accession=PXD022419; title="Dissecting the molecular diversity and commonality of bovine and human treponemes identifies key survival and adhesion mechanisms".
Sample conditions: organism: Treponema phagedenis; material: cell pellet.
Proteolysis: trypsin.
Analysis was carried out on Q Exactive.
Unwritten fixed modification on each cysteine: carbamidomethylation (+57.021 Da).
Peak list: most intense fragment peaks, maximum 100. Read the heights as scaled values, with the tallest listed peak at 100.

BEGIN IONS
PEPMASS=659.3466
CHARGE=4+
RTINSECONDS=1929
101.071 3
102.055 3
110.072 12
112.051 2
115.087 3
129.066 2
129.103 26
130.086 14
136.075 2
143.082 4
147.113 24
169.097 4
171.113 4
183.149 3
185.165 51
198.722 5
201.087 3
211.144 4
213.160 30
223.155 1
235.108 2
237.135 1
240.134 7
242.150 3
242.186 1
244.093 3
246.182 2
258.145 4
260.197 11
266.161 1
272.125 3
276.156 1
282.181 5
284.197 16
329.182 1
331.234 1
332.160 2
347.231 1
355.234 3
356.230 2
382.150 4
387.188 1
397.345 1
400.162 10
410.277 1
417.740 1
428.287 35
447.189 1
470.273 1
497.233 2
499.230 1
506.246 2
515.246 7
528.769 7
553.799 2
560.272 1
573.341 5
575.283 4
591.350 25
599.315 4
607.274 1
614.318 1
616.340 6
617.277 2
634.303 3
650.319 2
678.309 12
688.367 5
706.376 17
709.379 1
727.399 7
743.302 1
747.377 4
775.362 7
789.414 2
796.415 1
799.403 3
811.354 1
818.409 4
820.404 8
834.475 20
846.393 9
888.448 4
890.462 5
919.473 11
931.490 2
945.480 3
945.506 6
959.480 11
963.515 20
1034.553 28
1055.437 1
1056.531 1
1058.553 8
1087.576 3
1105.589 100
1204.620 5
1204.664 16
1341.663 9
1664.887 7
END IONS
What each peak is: 101.071 [immonium Q] | 102.055 [immonium E] | 110.072 [immonium H] | 129.103 [y1-H2O] | 130.086 [y1-NH3] | 147.113 [y1] | 240.134 [b2-NH3] | 258.145 [y2-H2O] | 276.156 [y2] | 356.230 [b3] | 387.188 [y3-H2O] | 470.273 [b4] | 506.246 [y4] | 599.315 [b5] | 617.277 [y5-NH3] | 634.303 [y5] | 945.506 [y17-H2O++] | 1341.663 [y11] | 1664.887 [y14]
Likeliest peptide: KQVNEQATAPLIHKDDVIQTEEK
Assignment confidence: probable, 90%
Not ruled out: nothing close
PTMs: none | Chemical formula: C113H188N32O40 | Calculated monoisotopic mass: 2633.3661 Da | Share of listed intensity explained: 18% | Bonds covered: 9 of 22 | From protein: Uncharacterized protein (FUT82_10830, A0A0B7GVH1) | Residues: 391-413 | Observed mass: 2633.357 Da | Residues whose order the peaks leave open: K1-V3, Q6-A9, P10-I12, H13-I18, T20-E21
Looks chimeric with: DFHVDEQTTVK (2+, m/z 659.82): 246.182 [y2] | 347.231 [y3] | 400.162 [b3] | 499.230 [b4] | 743.302 [b6] | 820.404 [y7] | 919.473 [y8] | 1056.531 [y9]